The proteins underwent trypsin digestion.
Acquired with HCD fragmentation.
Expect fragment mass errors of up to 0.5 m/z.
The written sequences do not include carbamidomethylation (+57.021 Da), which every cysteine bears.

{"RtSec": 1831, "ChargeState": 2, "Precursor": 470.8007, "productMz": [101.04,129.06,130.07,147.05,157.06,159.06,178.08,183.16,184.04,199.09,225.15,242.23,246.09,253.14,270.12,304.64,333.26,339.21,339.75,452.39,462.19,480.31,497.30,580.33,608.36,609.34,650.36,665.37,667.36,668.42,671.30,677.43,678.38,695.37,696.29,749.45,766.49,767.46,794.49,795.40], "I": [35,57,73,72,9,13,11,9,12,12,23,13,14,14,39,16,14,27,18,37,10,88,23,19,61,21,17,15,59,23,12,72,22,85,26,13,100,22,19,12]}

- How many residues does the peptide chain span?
  The peptide has 8 residues.

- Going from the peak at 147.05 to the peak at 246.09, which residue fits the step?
  A difference of 99.04 is observed; it matches valine (V), residue mass 99.07.

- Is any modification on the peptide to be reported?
  No, there is none to report.

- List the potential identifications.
  RLPLQSVK (0.99)

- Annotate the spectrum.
  147.05 → y1
246.09 → y2
333.26 → y3
671.30 → y6
270.12 → b2
480.31 → b4
608.36 → b5
304.64 → b5++
695.37 → b6
794.49 → b7
130.07 → y1-NH3
253.14 → b2-NH3
677.43 → b6-H2O
129.06 → a1
242.23 → a2
339.21 → a3
580.33 → a5
609.34 → b5 isotope
696.29 → b6 isotope
795.40 → b7 isotope